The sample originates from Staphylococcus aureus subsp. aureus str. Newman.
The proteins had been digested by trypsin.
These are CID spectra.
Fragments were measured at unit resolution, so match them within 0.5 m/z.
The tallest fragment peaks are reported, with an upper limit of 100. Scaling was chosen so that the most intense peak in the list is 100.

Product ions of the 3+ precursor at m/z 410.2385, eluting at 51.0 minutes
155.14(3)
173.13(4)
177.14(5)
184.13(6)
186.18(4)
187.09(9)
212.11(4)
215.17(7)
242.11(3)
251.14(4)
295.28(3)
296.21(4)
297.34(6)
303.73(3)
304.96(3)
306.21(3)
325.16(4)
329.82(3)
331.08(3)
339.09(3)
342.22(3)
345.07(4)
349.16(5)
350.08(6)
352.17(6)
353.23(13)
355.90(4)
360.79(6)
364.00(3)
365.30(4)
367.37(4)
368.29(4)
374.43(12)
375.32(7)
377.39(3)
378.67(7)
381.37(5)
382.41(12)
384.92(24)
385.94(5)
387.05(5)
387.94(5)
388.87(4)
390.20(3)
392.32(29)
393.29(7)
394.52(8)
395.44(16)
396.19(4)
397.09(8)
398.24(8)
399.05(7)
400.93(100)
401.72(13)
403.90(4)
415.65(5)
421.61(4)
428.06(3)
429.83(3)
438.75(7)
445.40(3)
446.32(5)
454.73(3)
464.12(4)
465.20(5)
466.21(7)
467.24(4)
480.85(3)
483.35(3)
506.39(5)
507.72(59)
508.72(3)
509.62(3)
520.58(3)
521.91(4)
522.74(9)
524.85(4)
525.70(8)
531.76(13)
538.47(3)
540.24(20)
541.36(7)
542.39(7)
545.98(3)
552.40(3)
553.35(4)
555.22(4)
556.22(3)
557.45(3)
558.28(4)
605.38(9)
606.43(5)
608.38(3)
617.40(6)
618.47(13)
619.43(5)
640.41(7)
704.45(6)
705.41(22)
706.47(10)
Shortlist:
1. DVSDK[Label:13C(6)15N(2)]PLIPAR[Label:13C(6)15N(4)] | 0.95
Modified residues: a heavy SILAC label on K5 and a heavy SILAC label on R11
Calculated mass: 1227.6942 Da
Error: -0.4 ppm
Matched intensity: 15%
Bonds covered: 5 of 10
Protein match: Probable quinol oxidase subunit 2 (qoxA, Q99V36)
Residues: 297-307
Measured neutral mass: 1227.694 Da
Residues whose order the peaks leave open: D1-V2, S3-K5, P6-L7, P9-A10
Labelled peaks:
m/z 187.09: a2
m/z 215.17: b2
m/z 353.23: y3
m/z 382.41: b7++
m/z 507.72: y9++
m/z 522.74: b10++
m/z 553.35: b5